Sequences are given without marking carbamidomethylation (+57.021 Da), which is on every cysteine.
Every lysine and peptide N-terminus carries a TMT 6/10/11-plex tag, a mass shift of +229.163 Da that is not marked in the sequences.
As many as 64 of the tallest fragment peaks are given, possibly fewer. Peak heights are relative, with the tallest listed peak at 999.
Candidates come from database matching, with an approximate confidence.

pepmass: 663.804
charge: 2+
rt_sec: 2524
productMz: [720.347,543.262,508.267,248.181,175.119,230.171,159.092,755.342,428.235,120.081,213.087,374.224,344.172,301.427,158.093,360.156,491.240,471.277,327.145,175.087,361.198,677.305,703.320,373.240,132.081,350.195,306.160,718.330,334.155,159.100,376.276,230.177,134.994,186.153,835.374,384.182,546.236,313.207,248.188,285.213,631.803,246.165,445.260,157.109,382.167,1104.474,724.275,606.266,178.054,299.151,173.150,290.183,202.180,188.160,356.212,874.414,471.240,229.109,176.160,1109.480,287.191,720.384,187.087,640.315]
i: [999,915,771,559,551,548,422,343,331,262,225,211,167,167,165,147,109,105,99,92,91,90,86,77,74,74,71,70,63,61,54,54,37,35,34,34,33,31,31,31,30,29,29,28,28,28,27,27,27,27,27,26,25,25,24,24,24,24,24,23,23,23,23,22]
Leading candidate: M(ox)DDPDFWR
Estimated probability: 98%
Modified residues: oxidation on M1
Protein: Ribosome biogenesis protein BOP1 (Bop1, P97452)
Location: 162-169
Precursor neutral mass: 1325.593 Da
Annotated peaks: 120.081: Imm-F; 157.109: y1-H2O; 158.093: y1-NH3; 159.092: Imm-W; 175.119: y1; 213.087: int DP; 230.171: cleaved tag; 306.160: int FW-CO; 334.155: int FW; 344.172: y2-NH3; 360.156: int PDF; 361.198: y2; 428.235: b2-CH4SO; 491.240: y3-NH3; 508.267: y3; 543.262: b3-CH4SO; 546.236: int PDFW; 606.266: y4-NH3; 631.803: precursor-CH4SO++; 640.315: b4-CH4SO; 703.320: y5-NH3; 720.347: y5; 755.342: b5-CH4SO; 835.374: y6

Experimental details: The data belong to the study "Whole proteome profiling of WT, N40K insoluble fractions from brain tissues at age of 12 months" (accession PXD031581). The sample originates from Mus musculus. Experimental condition: run type: fraction series; material: hippocampus; time: 12 months of age; extract: RIPA-insoluble fraction (8 M urea, 2% SDS); tmt mix: wild type and N40K transgenic; fraction: 36. Proteins were proteolysed with trypsin. Fragmentation: HCD; instrument: Q Exactive HF.